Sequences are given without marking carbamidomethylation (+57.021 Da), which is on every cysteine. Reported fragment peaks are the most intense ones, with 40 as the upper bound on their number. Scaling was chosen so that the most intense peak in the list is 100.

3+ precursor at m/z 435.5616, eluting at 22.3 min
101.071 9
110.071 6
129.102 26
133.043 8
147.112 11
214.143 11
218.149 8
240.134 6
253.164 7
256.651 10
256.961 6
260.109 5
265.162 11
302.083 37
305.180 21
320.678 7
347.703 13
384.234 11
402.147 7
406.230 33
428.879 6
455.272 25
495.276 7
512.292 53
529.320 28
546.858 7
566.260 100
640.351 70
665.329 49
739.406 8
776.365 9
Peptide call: LRNAGQVCTSAK - confident, 99%
Calculated monoisotopic mass: 1303.6667 Da | Matched intensity: 74% | Backbone bonds with an ion: 9 of 11 | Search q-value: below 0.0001 | Neutral mass: 1303.663 Da | Residues whose order the peaks leave open: L1-N3
Assigned peaks:
ion	m/z
y1	147.112
y2	218.149
y3	305.180
y4	406.230
y5	566.260
y6	665.329
b3	384.234
b4	455.272
b5	512.292
b5(2+)	256.651
b6	640.351
b6(2+)	320.678
y1-H2O	129.102
y7-NH3	776.365
b2-NH3	253.164
immonium Q	101.071
immonium C(cam)	133.043

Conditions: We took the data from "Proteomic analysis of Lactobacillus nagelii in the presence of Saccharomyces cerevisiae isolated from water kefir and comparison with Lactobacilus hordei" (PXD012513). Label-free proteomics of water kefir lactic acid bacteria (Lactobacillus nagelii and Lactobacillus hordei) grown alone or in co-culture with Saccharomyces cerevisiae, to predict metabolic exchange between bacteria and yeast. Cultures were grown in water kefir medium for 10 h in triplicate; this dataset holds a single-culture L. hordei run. Sample conditions: organism: Liquorilactobacillus hordei; strain: TMW 1.1822; material: whole culture cells; treatment: none (single culture); time: 10 hour; medium: water kefir medium. Digestion protease: trypsin. Acquisition: HCD on Q Exactive HF.